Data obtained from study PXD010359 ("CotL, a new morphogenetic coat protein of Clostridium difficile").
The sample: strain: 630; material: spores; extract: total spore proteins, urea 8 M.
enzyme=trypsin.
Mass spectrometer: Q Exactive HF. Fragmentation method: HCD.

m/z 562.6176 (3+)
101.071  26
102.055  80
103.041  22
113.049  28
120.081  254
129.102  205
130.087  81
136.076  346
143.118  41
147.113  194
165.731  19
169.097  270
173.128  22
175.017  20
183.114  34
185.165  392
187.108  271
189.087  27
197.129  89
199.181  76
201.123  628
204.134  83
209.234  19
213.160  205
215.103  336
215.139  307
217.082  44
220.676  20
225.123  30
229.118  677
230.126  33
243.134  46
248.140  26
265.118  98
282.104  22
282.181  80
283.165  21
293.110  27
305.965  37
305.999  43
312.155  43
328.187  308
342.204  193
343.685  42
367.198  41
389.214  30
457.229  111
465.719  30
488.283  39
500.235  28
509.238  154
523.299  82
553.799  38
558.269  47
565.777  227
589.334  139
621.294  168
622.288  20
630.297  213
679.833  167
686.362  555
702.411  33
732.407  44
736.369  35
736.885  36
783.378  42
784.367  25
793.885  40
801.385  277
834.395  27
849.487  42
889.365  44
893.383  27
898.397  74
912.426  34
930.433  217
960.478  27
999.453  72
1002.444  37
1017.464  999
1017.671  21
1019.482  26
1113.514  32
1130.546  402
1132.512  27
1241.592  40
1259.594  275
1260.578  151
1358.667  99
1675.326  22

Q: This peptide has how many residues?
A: It has 14 residues.

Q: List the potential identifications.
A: VDIVELSEDYRYGK (99%)

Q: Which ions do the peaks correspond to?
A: 102.055: Imm-E, 129.102: y1-H2O, 130.087: y1-NH3, 136.076: Imm-Y, 147.113: y1, 173.128: int LS-CO, 183.114: int LS-H2O, 185.165: int IV-CO, 187.108: a2, 189.087: int SE-CO, 201.123: int LS, 204.134: y2, 213.160: int IV, 215.103: b2, 215.139: int EL-CO, 217.082: int SE, 225.123: int EL-H2O, 229.118: int DI, 243.134: int EL, 328.187: b3, 342.204: int IVE, 343.685: y5^2+, 367.198: y3, 457.229: int DIVE, 465.719: y7^2+, 500.235: y8-H2O^2+, 509.238: y8^2+, 523.299: y4, 565.777: y9^2+, 621.294: y10-H2O^2+, 630.297: y10^2+, 679.833: y11^2+, 686.362: y5, 736.369: y12^2+, 783.378: y6-H2O, 784.367: y6-NH3, 793.885: y13^2+, 801.385: y6, 912.426: y7-H2O, 930.433: y7, 999.453: y8-H2O, 1017.464: y8, 1113.514: y9-NH3, 1130.546: y9, 1241.592: y10-H2O, 1259.594: y10, 1358.667: y11

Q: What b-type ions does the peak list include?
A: b2 and b3.

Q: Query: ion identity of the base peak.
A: The peak at m/z 1017.464 belongs to y8, i.e. the last 8 residues (SEDYRYGK), charge 1+.

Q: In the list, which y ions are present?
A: y1, y2, y3, y4, y5, y6, y7, y8, y9, y10, y11, y12 and y13.

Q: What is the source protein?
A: DNA-directed RNA polymerase subunit alpha (rpoA, Q18CI5), residues 9 to 22.